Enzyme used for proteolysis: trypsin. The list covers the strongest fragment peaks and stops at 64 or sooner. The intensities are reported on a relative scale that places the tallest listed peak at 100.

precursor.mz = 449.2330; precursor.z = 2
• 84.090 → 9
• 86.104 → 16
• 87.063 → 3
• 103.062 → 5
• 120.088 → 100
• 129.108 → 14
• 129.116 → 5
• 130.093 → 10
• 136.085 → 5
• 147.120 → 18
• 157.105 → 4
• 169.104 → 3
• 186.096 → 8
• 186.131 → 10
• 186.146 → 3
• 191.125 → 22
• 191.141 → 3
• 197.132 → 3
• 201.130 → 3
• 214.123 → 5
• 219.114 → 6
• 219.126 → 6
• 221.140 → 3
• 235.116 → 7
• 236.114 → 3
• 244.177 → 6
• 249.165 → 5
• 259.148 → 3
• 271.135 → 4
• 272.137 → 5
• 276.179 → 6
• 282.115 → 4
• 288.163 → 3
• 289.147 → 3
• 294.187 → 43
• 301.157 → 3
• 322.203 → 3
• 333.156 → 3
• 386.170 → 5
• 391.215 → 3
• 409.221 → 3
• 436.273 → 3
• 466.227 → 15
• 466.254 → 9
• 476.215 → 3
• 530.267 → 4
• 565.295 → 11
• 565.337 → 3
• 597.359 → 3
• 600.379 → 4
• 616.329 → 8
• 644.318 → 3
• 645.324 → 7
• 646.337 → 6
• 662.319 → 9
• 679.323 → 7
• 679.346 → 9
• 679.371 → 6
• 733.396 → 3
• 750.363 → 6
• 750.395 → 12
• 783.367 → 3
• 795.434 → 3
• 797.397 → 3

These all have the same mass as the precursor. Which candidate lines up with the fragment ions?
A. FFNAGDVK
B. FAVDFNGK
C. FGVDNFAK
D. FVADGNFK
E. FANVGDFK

E, namely FANVGDFK.

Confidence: 98%
Marked peaks: 294.187: y2; 466.227: y4; 565.295: y5; 679.346: y6; 662.319: y6-NH3; 219.114: b2; 333.156: b3